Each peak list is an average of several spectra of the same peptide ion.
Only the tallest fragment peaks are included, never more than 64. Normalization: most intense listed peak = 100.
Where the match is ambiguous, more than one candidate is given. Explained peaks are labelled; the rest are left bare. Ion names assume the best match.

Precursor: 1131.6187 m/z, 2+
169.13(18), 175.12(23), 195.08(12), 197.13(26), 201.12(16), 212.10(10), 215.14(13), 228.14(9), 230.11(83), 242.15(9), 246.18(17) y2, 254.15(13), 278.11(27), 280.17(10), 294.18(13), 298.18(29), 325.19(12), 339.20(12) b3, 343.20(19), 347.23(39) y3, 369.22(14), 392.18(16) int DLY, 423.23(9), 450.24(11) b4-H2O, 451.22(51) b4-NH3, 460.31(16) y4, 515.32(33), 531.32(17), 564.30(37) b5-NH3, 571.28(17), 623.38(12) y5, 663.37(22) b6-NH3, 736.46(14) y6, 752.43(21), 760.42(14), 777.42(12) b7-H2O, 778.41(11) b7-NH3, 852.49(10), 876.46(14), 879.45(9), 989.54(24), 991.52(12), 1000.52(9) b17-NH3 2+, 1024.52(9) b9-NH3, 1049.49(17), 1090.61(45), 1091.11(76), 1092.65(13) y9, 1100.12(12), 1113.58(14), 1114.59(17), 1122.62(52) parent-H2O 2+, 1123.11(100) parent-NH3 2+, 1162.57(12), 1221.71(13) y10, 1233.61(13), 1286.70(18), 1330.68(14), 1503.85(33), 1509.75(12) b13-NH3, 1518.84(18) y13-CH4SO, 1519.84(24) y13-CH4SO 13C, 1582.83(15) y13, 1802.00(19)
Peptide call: QPLELVDM[+15.9949]VEKLDLYITVK 0.99
Modifications: oxidation on M8; Chemical formula: C103H172N22O32S; Cleavages seen: 9 of 18; Protein match: Small ribosomal subunit protein uS9 (rpsI, P0A7X3); Position in protein: 50-68

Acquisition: Organism(s): Escherichia coli. The data were collected using HCD fragmentation.